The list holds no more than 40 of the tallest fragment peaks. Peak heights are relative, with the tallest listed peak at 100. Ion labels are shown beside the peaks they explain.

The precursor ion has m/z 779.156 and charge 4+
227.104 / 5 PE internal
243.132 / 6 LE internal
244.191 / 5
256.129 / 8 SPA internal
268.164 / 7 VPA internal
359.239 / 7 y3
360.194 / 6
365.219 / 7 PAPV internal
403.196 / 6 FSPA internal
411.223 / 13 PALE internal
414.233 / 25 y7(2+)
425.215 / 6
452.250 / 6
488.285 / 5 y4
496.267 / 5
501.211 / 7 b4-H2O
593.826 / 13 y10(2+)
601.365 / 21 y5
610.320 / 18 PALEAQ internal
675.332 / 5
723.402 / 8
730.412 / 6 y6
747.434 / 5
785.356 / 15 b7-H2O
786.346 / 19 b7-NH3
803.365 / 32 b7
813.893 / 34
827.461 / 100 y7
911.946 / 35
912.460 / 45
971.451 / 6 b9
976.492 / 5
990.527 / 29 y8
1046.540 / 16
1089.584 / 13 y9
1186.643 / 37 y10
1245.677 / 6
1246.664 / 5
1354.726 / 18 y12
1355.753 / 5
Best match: EFNQANVPALEAQLFSPAPVYPELEIAR
Estimated confidence: 0.90
Also possible: none
Mods: none | Monoisotopic mass: 3112.5870 Da | Measured neutral mass: 3112.595 Da | Order taken from the database: E1-V7, P8-A9, L10-S16, P17-A18, I26-R28

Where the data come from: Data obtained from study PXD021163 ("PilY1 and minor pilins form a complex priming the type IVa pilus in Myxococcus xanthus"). organism=Myxococcus xanthus DK 1622. Experimental condition: strain: DK1622 derivative. The protease used was trypsin. Measurements were performed with Q Exactive as the instrument.